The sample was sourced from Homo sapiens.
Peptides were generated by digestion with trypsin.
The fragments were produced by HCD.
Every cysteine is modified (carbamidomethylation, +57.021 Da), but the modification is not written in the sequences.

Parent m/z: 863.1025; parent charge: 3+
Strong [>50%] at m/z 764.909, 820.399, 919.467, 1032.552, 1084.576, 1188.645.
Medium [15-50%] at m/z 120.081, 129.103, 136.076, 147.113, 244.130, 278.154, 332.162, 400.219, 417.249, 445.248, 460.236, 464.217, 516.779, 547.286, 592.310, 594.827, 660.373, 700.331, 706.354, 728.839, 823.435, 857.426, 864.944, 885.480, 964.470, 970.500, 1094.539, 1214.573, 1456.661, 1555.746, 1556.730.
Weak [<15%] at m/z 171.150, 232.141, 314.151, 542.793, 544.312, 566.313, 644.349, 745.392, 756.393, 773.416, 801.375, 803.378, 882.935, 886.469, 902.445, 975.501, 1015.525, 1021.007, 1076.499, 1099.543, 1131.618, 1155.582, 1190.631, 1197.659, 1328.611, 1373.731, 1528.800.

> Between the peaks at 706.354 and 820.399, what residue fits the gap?
The gap comes to 114.045. The residue that fits is asparagine (N), residue mass 114.043.

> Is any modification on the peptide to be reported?
No reportable modification.

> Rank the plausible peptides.
KDGVFLYFEDNAGVIVNNKGEMK
Confidence: confident, 99%

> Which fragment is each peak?
147.113 -> y1+ | 278.154 -> y2+ | 464.217 -> y4+ | 592.310 -> y5+ | 706.354 -> y6+ | 820.399 -> y7+ | 919.467 -> y8+ | 460.236 -> y8++ | 1032.552 -> y9+ | 516.779 -> y9++ | 1131.618 -> y10+ | 566.313 -> y10++ | 1188.645 -> y11+ | 594.827 -> y11++ | 1373.731 -> y13+ | 882.935 -> y16++ | 964.470 -> y17++ | 1021.007 -> y18++ | 1094.539 -> y19++ | 244.130 -> b2+ | 400.219 -> b4+ | 547.286 -> b5+ | 660.373 -> b6+ | 823.435 -> b7+ | 970.500 -> b8+ | 1099.543 -> b9+ | 1214.573 -> b10+ | 1328.611 -> b11+ | 700.331 -> b12++ | 1456.661 -> b13+ | 728.839 -> b13++ | 1555.746 -> b14+ | 1155.582 -> b21++ | 129.103 -> y1-H2O+ | 803.378 -> y7-NH3+ | 902.445 -> y8-NH3+ | 1015.525 -> y9-NH3+ | 857.426 -> p-NH3+++ | 417.249 -> int. GVFL | 120.081 -> imm F | 136.076 -> imm Y

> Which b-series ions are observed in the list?
b2, b4, b5, b6, b7, b8, b9, b10, b11, b12, b13, b14 and b21.

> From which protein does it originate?
Large ribosomal subunit protein uL14 (RPL23, P62829), residues 91 to 113.

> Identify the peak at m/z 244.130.
The peak at m/z 244.130 is assigned to b2+, which represents the first 2 residues (KD), charge 1+.

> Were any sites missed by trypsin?
The count is 2, after K1 and K19.